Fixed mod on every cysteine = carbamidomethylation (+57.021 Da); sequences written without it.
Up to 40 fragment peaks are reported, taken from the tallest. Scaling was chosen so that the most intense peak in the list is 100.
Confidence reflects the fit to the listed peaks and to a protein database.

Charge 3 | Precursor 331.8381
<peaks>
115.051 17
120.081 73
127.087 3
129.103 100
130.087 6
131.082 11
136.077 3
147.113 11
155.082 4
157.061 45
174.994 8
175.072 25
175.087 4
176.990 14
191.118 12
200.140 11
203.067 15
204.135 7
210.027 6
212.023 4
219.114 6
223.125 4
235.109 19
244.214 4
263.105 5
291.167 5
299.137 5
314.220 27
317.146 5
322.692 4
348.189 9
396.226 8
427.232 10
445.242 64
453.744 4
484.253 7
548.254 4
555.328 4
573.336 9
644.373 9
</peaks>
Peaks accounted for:
120.081: imm. F
127.087: internal PG-28
129.103: y(1)-18
130.087: y(1)-17
147.113: y(1)
155.082: internal PG
175.072: a(2)
191.118: internal FA-28
200.140: internal AK
203.067: b(2)
204.135: y(2)
219.114: internal FA
223.125: y(5)^2+
235.109: internal DF-28
263.105: internal DF
291.167: y(3)
299.137: internal PGSG
322.692: y(7)^2+
348.189: y(4)
396.226: y(8)^2+
427.232: y(5)-18
445.242: y(5)
453.744: y(9)^2+
555.328: y(6)-18
573.336: y(6)
644.373: y(7)
Best candidate: SDFAKPGSGK, probability 99%
PTMs: none
Error: -0.2 ppm
Intensity explained: 73%
Bond coverage: 9 of 9
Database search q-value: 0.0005
Observed mass: 992.492 Da
Order not fixed by the main ion series: none

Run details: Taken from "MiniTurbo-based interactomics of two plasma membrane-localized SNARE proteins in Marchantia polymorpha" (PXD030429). The sample was prepared from Marchantia polymorpha. The study sets up miniTurbo-based proximity biotin labelling in the liverwort Marchantia polymorpha, using the plasma membrane SNARE proteins MpSYP12A and MpSYP13B as baits. Streptavidin pulldowns are compared with a Myc co-immunoprecipitation approach to identify candidate interactors of each SNARE. Enzymatic digestion was performed using trypsin. Spectra from Q Exactive, fragmentation method HCD.